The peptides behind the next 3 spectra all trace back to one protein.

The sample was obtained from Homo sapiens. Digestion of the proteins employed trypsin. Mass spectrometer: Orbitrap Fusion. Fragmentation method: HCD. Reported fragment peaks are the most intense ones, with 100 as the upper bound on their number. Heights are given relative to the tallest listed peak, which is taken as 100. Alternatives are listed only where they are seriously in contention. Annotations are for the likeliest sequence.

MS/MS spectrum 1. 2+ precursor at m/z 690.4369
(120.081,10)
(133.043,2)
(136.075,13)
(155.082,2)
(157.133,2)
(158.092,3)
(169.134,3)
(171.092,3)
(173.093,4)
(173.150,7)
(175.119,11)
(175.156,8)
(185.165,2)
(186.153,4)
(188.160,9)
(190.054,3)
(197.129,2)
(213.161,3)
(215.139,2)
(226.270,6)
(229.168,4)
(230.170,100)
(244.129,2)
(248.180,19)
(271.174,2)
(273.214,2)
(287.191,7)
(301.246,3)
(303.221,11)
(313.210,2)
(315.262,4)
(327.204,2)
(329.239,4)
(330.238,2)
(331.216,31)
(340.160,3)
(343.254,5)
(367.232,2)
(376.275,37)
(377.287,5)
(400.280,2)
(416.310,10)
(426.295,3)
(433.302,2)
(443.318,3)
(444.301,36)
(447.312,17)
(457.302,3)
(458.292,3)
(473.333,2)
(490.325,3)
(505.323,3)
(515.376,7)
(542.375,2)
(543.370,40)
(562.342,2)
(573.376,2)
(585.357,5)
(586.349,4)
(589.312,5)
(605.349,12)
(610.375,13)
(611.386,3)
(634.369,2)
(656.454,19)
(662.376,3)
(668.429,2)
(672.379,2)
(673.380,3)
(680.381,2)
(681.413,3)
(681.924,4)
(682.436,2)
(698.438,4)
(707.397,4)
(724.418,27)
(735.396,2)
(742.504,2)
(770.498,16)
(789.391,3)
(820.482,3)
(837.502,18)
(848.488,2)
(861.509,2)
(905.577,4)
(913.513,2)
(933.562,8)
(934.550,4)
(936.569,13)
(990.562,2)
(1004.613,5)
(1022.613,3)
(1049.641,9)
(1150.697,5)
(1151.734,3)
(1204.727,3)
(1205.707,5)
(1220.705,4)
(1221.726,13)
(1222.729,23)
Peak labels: 376.275 y1 +K[TMT6plex] | 447.312 y2 +A | 610.375 y3 +Y | 724.418 y4 +N | 837.502 y5 +I | 936.569 y6 +V | 331.216 b1 +[TMT6plex]-T | 444.301 b2 +I | 543.370 b3 +V | 656.454 b4 +I | 770.498 b5 +N | 933.562 b6 +Y | 707.397 y4-NH3 | 820.482 y5-NH3 | 426.295 b2-H2O | 303.221 a1 | 416.310 a2 | 515.376 a3 | 742.504 a5 | 681.924 precursor-NH3^2+ | 185.165 int(IV-CO) | 213.161 int(IV) | 327.204 int(VIN) | 136.075 immonium Y | 230.170 whole tag
Match: [TMT6plex]-TIVINYAK[TMT6plex] (almost certain, 99%)

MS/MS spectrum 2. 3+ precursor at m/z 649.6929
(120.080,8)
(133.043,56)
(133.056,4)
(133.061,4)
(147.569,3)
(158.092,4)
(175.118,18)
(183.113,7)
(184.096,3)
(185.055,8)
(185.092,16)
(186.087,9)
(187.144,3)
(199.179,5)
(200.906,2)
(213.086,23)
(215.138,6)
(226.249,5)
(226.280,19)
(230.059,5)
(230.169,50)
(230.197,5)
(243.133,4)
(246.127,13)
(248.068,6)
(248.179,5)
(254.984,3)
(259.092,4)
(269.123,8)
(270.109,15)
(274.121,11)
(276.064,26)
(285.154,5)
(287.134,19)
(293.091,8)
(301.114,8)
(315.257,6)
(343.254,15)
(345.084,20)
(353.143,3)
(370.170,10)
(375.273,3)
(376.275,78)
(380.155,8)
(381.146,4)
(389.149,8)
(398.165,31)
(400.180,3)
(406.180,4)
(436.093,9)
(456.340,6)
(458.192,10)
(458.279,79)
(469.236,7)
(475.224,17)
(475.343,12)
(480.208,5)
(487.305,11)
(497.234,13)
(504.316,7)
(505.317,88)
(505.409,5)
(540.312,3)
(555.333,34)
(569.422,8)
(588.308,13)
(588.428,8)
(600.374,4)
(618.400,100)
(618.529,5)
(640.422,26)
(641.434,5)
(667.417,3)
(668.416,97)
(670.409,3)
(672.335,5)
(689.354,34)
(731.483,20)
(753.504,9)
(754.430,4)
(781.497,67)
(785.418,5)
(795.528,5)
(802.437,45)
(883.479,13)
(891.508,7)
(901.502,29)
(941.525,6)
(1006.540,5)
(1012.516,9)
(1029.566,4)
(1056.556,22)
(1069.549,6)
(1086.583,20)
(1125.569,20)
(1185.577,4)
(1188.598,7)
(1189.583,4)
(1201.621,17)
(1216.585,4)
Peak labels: 376.275 y1 +K[TMT6plex] | 505.317 y2 +E | 618.400 y3 +L | 731.483 y4 +I | 891.508 y5 +C[Carbamidomethyl] | 1006.540 y6 +D | 343.254 b1 +[TMT6plex]-L | 458.279 b2 +D | 555.333 b3 +P | 668.416 b4 +I | 781.497 b5 +L | 941.525 b6 +C[Carbamidomethyl] | 1056.556 b7 +D | 1216.585 b8 +C[Carbamidomethyl] | 487.305 y2-H2O | 315.257 a1 | 640.422 a4 | 753.504 a5 | 1188.598 a8 | 185.092 int(DP-CO) | 213.086 int(DP) | 215.138 int(LE-CO) | 243.133 int(LE) | 246.127 int(LC[Carbamidomethyl]-CO) | 248.068 int(C[Carbamidomethyl]D-CO) | 274.121 int(LC[Carbamidomethyl]) | 276.064 int(C[Carbamidomethyl]D) | 389.149 int(LC[Carbamidomethyl]D) | 436.093 int(C[Carbamidomethyl]DC[Carbamidomethyl]) | 133.043 immonium C(cam) | 230.169 whole tag
Match: [TMT6plex]-LDPILC[Carbamidomethyl]DC[Carbamidomethyl]ILEK[TMT6plex] (almost certain, 99%)

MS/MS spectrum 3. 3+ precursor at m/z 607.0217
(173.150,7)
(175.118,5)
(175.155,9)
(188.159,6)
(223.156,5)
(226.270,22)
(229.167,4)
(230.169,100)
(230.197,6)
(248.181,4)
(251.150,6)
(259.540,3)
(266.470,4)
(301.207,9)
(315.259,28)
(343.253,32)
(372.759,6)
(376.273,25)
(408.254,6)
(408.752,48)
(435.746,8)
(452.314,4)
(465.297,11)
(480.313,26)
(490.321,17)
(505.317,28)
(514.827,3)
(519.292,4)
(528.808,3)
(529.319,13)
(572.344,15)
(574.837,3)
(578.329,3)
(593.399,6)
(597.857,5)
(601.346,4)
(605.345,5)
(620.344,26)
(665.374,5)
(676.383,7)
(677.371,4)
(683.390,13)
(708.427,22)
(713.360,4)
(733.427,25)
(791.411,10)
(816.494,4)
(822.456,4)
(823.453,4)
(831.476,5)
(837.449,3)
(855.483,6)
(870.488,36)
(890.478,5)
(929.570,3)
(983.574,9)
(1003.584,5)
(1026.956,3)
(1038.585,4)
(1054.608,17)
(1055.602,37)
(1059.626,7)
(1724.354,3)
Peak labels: 376.273 y1 +K[TMT6plex] | 490.321 y2 +N | 605.345 y3 +D | 676.383 y4 +A | 791.411 y5 +D | 890.478 y6 +V | 816.494 b3 +[TMT6plex]-K[TMT6plex]ND | 408.752 b3^2+ | 929.570 b4 +L | 465.297 b4^2+ | 514.827 b5^2+ +V | 572.344 b6^2+ +D | 665.374 b8^2+ +AD | 601.346 precursor-NH3^3+ | 230.169 whole tag
Match: [TMT6plex]-K[TMT6plex]NDLVDADNK[TMT6plex] (almost certain, 99%)

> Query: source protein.
Eukaryotic translation initiation factor 2D (EIF2D, P41214).

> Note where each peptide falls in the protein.
TIVINYAK (413-420), KNDLVDADNK (421-430), LDPILCDCILEK (435-446).

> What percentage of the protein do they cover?
5% coverage, from 30 of 584 residues.